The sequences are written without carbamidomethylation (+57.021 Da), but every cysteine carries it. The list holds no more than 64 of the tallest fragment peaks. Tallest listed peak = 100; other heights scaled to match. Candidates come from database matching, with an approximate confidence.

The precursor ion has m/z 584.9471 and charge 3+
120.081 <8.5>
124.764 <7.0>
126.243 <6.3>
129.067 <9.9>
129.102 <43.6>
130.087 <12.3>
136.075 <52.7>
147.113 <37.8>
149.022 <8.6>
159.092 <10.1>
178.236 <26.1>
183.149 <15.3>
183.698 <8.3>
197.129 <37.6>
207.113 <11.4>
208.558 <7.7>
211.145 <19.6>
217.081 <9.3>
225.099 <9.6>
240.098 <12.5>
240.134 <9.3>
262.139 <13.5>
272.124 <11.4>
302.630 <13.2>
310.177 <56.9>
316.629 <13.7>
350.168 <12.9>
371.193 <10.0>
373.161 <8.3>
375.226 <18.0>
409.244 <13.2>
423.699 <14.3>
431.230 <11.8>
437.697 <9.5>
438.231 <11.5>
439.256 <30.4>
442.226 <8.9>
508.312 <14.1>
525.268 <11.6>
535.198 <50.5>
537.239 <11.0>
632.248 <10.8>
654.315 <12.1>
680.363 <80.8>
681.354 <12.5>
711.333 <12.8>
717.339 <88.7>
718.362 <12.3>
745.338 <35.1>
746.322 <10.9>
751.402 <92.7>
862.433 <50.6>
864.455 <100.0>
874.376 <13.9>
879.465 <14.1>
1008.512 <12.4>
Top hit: YM(ox)HSPIEQAGDVVYK (prob. 99%)
Chemical formula: C78H117N19O25S
Cleavages seen: 10 of 14
Order not fixed by the main ion series: Y1-S4, G10-D11
Fragment matches:
129.067	int AG
129.102	y1-H2O
130.087	y1-NH3
136.075	immonium Y
147.113	y1
183.149	int PI-CO
211.145	int PI
225.099	int HS
272.124	int GDV
310.177	y2
316.629	b5 2+
371.193	int IEQ
409.244	y3
431.230	y8-H2O 2+
437.697	b7 2+
508.312	y4
535.198	b4
537.239	b9 2+
632.248	b5
680.363	y6
717.339	a6
745.338	b6
751.402	y7
862.433	y8-NH3
874.376	b7
879.465	y8
1008.512	y9

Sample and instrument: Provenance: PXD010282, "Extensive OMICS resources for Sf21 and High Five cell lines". The study's record names Spodoptera frugiperda and Trichoplusia ni. The sample: strain: High Five; material: cells; extract: tryptic peptides, high pH reversed-phase prefractionated; method: MaxQuant Andromeda peak list, HCD FTMS. The proteins were cleaved with trypsin. Note that fragments of known charge are reported as if singly charged.